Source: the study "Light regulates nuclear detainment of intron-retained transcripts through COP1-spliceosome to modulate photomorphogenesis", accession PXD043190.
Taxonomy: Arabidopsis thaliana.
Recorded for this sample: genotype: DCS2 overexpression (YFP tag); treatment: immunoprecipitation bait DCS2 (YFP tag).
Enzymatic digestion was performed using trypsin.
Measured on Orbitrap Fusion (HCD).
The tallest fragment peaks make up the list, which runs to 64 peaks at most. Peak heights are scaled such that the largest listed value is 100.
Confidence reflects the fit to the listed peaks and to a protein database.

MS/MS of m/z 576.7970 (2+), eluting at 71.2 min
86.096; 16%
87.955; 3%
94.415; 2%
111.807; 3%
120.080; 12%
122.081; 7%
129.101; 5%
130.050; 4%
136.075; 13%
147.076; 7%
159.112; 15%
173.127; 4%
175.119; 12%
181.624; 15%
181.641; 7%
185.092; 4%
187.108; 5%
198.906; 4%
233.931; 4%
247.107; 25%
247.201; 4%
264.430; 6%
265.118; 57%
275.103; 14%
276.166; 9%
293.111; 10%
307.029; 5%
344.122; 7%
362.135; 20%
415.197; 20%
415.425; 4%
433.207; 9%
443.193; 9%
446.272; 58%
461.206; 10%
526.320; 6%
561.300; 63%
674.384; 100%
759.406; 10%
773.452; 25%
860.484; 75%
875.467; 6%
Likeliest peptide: EYSVLDGITR, confident, 99%
Modified residues: none
Formula: C50H81N13O18
Theoretical neutral mass: 1151.5823 Da
Precursor mass error: -2.4 ppm
Explained intensity: 72%
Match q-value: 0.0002
Measured neutral mass: 1151.579 Da
Cleavage: one end was not made by the enzyme
Order not fixed by the main ion series: E1-Y2, G7-I8
Annotated peaks: 674.384: y6, 860.484: y8, 561.300: y5, 446.272: y4, 265.118: a2, 773.452: y7, 362.135: b3-H2O, 86.096: imm(L/I), 159.112: int SV-CO, 275.103: b2-H2O, 136.075: imm(Y), 175.119: y1, 293.111: b2, 461.206: b4-H2O, 276.166: y2, 187.108: int SV